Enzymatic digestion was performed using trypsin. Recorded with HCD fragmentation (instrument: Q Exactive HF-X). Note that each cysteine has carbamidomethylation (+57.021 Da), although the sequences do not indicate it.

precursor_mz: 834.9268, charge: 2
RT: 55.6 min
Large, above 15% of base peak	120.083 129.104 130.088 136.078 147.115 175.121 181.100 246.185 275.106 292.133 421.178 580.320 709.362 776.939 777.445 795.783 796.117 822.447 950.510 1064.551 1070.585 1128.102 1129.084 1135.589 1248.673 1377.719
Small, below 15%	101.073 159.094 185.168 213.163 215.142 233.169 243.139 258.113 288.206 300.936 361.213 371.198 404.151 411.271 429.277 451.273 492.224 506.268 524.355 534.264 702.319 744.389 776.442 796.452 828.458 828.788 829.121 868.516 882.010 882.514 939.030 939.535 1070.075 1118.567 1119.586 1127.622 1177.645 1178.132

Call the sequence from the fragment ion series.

With m/z 834.9268 and charge 2+, the precursor has a neutral mass of 1667.839 Da.

Starting from water plus a proton (19.018), the y series reads from the C-terminus:
y1 175.121: +156.103 = R
y2 288.206: +113.085 = L/I
y3 451.273: +163.067 = Y
y4 580.320: +129.047 = E
y5 709.362: +129.042 = E
y6 822.447: +113.085 = L/I
y7 950.510: +128.063 = Q
y8 1064.551: +114.041 = N
y9 1135.589: +71.038 = A
y10 1248.673: +113.084 = L/I
y11 1377.719: +129.046 = E
Taking the last y ion from MH+ leaves 291.13 = a gap, perhaps Q + Y

b ladder, starting at 1.007 for a proton, read from the N-terminus:
b2 292.133: +291.126 = a gap, perhaps Q + Y
b3 421.178: +129.045 = E
b4 534.264: +113.086 = L/I

Sequence with mass gaps: [gap 291.126]ELANQLEEYLR. Each L may be isoleucine.

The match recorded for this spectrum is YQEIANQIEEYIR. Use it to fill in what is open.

YQ accounts for the 291.126 gap (calc. 291.122).
Its calculated mass is 1667.816 Da, and the precursor gives 1667.839.

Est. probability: 99%
Annotated peaks: Q immonium = 101.073; Y immonium = 136.078; y1 = 175.121; int EI-CO = 215.142; int EI = 243.139; int QE = 258.113; b2-NH3 = 275.106; y2 = 288.206; b2 = 292.133; int QEI = 371.198; b3-NH3 = 404.151; b3 = 421.178; y3 = 451.273; a4 = 506.268; b4 = 534.264; y4 = 580.320; b6-NH3 = 702.319; y5 = 709.362; y12-H2O²⁺ = 744.389; y6 = 822.447; y7 = 950.510; y8 = 1064.551; y9-NH3 = 1118.567; y9 = 1135.589; y10 = 1248.673; y11 = 1377.719